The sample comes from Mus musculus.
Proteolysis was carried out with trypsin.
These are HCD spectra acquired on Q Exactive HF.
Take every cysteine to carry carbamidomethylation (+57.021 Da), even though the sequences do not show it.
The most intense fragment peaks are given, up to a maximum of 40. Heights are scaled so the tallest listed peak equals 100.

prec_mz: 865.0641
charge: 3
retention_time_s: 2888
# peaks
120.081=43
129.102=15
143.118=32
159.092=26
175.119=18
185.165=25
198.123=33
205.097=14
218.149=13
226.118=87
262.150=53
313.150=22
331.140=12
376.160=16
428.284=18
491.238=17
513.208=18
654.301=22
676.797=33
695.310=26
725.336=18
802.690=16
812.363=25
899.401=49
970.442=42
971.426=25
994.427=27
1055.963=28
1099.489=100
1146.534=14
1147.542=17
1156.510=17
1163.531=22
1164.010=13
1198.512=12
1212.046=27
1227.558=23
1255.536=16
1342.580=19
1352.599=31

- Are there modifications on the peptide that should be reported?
  No, nothing to report.

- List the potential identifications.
  #1 AVPQSGGTGRPQDDAWASSAYGMGAR (prob. 0.99)

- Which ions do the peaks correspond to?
  y1+ = 175.119, y5+ = 491.238, y6+ = 654.301, y7+ = 725.336, y8+ = 812.363, y9+ = 899.401, y10+ = 970.442, y11+ = 1156.510, y12+ = 1227.558, y13+ = 1342.580, y21++ = 1055.963, y22++ = 1099.489, y23++ = 1163.531, y24++ = 1212.046, a2+ = 143.118, internal PQ-CO = 198.123, internal PQ = 226.118, internal PQS = 313.150, imm W = 159.092

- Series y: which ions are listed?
  y1, y5, y6, y7, y8, y9, y10, y11, y12, y13, y21, y22, y23 and y24.

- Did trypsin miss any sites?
  It has none.

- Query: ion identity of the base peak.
  At m/z 1099.489 the ion is y22++, which denotes the last 22 residues (SGGTGRPQDDAWASSAYGMGAR), charge 2+.

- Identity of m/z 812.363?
  Assignment for m/z 812.363: y8+, i.e. the last 8 residues (SAYGMGAR), charge 1+.